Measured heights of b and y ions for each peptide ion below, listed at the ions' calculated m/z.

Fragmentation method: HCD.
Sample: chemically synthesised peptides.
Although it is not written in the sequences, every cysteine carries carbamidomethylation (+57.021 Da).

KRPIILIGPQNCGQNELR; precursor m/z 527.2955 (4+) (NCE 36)
mz=175.119 int=599 (y1)
mz=285.203 int=110 (b2)
mz=288.203 int=589 (y2)
mz=304.716 int=190 (b5^2+)
mz=361.258 int=330 (b6^2+)
mz=417.246 int=280 (y3)
mz=417.800 int=70 (b7^2+)
mz=438.703 int=70 (y7^2+)
mz=446.311 int=509 (b8^2+)
mz=495.340 int=290 (b4)
mz=531.289 int=829 (y4)
mz=558.866 int=270 (b10^2+)
mz=608.280 int=110 (y10^2+)
mz=608.424 int=619 (b5)
mz=659.347 int=360 (y5)
mz=716.369 int=999 (y6)
mz=721.508 int=709 (b6)
mz=834.592 int=440 (b7)
mz=876.399 int=420 (y7)
mz=891.614 int=350 (b8)
mz=990.442 int=430 (y8)

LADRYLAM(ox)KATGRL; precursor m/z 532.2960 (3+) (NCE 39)
mz=132.102 int=30 (y1)
mz=185.128 int=70 (b2)
mz=288.203 int=20 (y2)
mz=310.164 int=20 (b5^2+)
mz=323.206 int=60 (y6^2+)
mz=345.224 int=100 (y3)
mz=366.706 int=20 (b6^2+)
mz=396.723 int=30 (y7^2+)
mz=432.242 int=10 (y8^2+)
mz=446.272 int=509 (y4)
mz=456.257 int=140 (b4)
mz=517.309 int=999 (y5)
mz=575.308 int=20 (b10^2+)
mz=619.320 int=210 (b5)
mz=645.404 int=330 (y6)
mz=648.366 int=20 (y11^2+)
mz=705.880 int=30 (y12^2+)
mz=732.404 int=230 (b6)
mz=741.398 int=70 (y13^2+)
mz=792.440 int=20 (y7)
mz=803.441 int=360 (b7)
mz=863.477 int=20 (y8)
mz=950.476 int=50 (b8)

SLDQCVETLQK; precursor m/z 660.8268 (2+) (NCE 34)
mz=147.113 int=310 (y1)
mz=201.123 int=999 (b2)
mz=275.171 int=400 (y2)
mz=316.150 int=340 (b3)
mz=388.255 int=370 (y3)
mz=439.226 int=40 (y7^2+)
mz=444.209 int=100 (b4)
mz=489.303 int=739 (y4)
mz=604.240 int=80 (b5)
mz=618.346 int=879 (y5)
mz=703.308 int=10 (b6)
mz=717.414 int=769 (y6)
mz=877.445 int=999 (y7)
mz=1005.503 int=240 (y8)
mz=1120.530 int=739 (y9)

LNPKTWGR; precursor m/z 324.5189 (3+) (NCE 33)
mz=175.119 int=390 (y1)
mz=228.134 int=40 (b2)
mz=232.140 int=240 (y2)
mz=260.137 int=120 (y4^2+)
mz=324.185 int=100 (y5^2+)
mz=372.711 int=150 (y6^2+)
mz=418.220 int=300 (y3)
mz=519.267 int=999 (y4)
mz=647.362 int=400 (y5)
mz=744.415 int=60 (y6)

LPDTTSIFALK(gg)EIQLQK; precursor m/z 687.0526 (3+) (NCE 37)
mz=147.113 int=529 (y1)
mz=211.144 int=180 (b2)
mz=275.171 int=380 (y2)
mz=326.171 int=160 (b3)
mz=388.255 int=539 (y3)
mz=427.219 int=70 (b4)
mz=500.793 int=160 (y7^2+)
mz=516.314 int=609 (y4)
mz=528.266 int=50 (b5)
mz=557.335 int=170 (y8^2+)
mz=615.298 int=390 (b6)
mz=629.398 int=659 (y5)
mz=728.383 int=200 (b7)
mz=758.441 int=999 (y6)
mz=875.451 int=140 (b8)
mz=946.488 int=200 (b9)
mz=1000.579 int=769 (y7)
mz=1113.663 int=350 (y8)
mz=1184.700 int=300 (y9)
mz=1331.768 int=320 (y10)

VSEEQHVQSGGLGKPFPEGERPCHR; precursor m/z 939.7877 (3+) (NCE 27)
mz=175.119 int=200 (y1)
mz=691.325 int=400 (y11^2+)
mz=710.310 int=200 (b6)
mz=809.379 int=400 (b7)
mz=940.963 int=400 (y17^2+)
mz=1004.992 int=999 (y18^2+)
mz=1054.526 int=799 (y19^2+)
mz=1123.056 int=400 (y20^2+)

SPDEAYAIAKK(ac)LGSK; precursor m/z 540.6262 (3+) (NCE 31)
mz=147.113 int=55 (y1)
mz=185.092 int=166 (b2)
mz=234.145 int=42 (y2)
mz=291.166 int=69 (y3)
mz=300.119 int=69 (b3)
mz=351.729 int=28 (y6^2+)
mz=387.248 int=97 (y7^2+)
mz=404.250 int=69 (y4)
mz=429.162 int=42 (b4)
mz=443.790 int=83 (y8^2+)
mz=479.308 int=111 (y9^2+)
mz=500.199 int=42 (b5)
mz=560.840 int=180 (y10^2+)
mz=574.356 int=125 (y5)
mz=596.358 int=347 (y11^2+)
mz=660.880 int=347 (y12^2+)
mz=663.262 int=42 (b6)
mz=702.451 int=180 (y6)
mz=718.393 int=999 (y13^2+)
mz=734.299 int=55 (b7)
mz=766.920 int=139 (y14^2+)
mz=773.488 int=361 (y7)
mz=886.572 int=166 (y8)
mz=957.609 int=166 (y9)
mz=1120.672 int=55 (y10)

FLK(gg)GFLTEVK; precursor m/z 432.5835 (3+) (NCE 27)
mz=147.113 int=170 (y1)
mz=238.639 int=70 (y4^2+)
mz=246.181 int=420 (y2)
mz=252.152 int=30 (b3^2+)
mz=261.160 int=180 (b2)
mz=295.181 int=60 (y5^2+)
mz=354.197 int=20 (b5^2+)
mz=375.224 int=130 (y3)
mz=476.271 int=999 (y4)
mz=503.298 int=60 (b3)
mz=518.295 int=220 (y8^2+)
mz=560.319 int=110 (b4)
mz=574.837 int=60 (y9^2+)
mz=589.356 int=460 (y5)
mz=707.388 int=250 (b5)
mz=736.424 int=80 (y6)
mz=793.445 int=240 (y7)
mz=820.472 int=30 (b6)

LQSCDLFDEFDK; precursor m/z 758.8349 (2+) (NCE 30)
mz=147.113 int=50 (y1)
mz=242.150 int=500 (b2)
mz=262.140 int=80 (y2)
mz=329.182 int=80 (b3)
mz=409.208 int=100 (y3)
mz=538.251 int=150 (y4)
mz=594.747 int=20 (y9^2+)
mz=604.240 int=20 (b5)
mz=638.264 int=20 (y10^2+)
mz=653.278 int=170 (y5)
mz=702.293 int=40 (y11^2+)
mz=800.346 int=250 (y6)
mz=913.430 int=150 (y7)
mz=1028.457 int=160 (y8)
mz=1188.488 int=150 (y9)
mz=1275.520 int=999 (y10)

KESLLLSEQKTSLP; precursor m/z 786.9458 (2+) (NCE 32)
mz=116.071 int=999 (y1)
mz=229.155 int=302 (y2)
mz=258.145 int=396 (b2)
mz=345.177 int=226 (b3)
mz=458.261 int=283 (b4)
mz=571.345 int=585 (b5)
mz=629.356 int=207 (b11^2+)
mz=672.872 int=415 (b12^2+)
mz=673.388 int=245 (y6)
mz=684.429 int=830 (b6)
mz=729.414 int=547 (b13^2+)
mz=771.461 int=264 (b7)
mz=889.463 int=75 (y8)
mz=900.504 int=264 (b8)
mz=1028.562 int=283 (b9)
mz=1156.657 int=132 (b10)

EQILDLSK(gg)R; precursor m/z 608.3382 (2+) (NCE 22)
mz=175.119 int=90 (y1)
mz=258.108 int=529 (b2)
mz=371.193 int=320 (b3)
mz=417.257 int=110 (y2)
mz=423.246 int=50 (y6^2+)
mz=479.788 int=180 (y7^2+)
mz=484.277 int=70 (b4)
mz=504.289 int=480 (y3)
mz=543.817 int=50 (y8^2+)
mz=617.373 int=430 (y4)
mz=712.388 int=50 (b6)
mz=732.400 int=999 (y5)
mz=845.484 int=979 (y6)
mz=958.568 int=679 (y7)
mz=1041.557 int=30 (b8)

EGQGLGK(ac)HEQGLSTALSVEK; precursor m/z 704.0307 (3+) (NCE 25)
mz=147.113 int=50 (y1)
mz=187.071 int=20 (b2)
mz=276.155 int=30 (y2)
mz=315.130 int=50 (b3)
mz=372.151 int=10 (b4)
mz=375.224 int=10 (y3)
mz=417.732 int=10 (y8^2+)
mz=462.256 int=60 (y4)
mz=485.235 int=30 (b5)
mz=489.736 int=10 (b9^2+)
mz=553.765 int=30 (b10^2+)
mz=575.340 int=50 (y5)
mz=582.276 int=20 (b11^2+)
mz=638.818 int=10 (b12^2+)
mz=646.377 int=90 (y6)
mz=682.334 int=20 (b13^2+)
mz=699.865 int=170 (y13^2+)
mz=747.425 int=140 (y7)
mz=784.918 int=90 (y14^2+)
mz=813.428 int=999 (y15^2+)
mz=834.457 int=370 (y8)
mz=869.970 int=170 (y16^2+)
mz=898.481 int=699 (y17^2+)
mz=947.541 int=40 (y9)
mz=962.510 int=40 (y18^2+)
mz=991.021 int=30 (y19^2+)
mz=1004.562 int=110 (y10)
mz=1132.621 int=10 (y11)
mz=1261.663 int=20 (y12)

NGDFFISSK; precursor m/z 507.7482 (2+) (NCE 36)
mz=147.113 int=210 (y1)
mz=172.072 int=320 (b2)
mz=234.145 int=360 (y2)
mz=287.099 int=150 (b3)
mz=321.177 int=999 (y3)
mz=364.703 int=10 (y6^2+)
mz=434.261 int=539 (y4)
mz=581.329 int=400 (y5)
mz=728.398 int=250 (y6)
mz=843.425 int=60 (y7)
mz=900.446 int=90 (y8)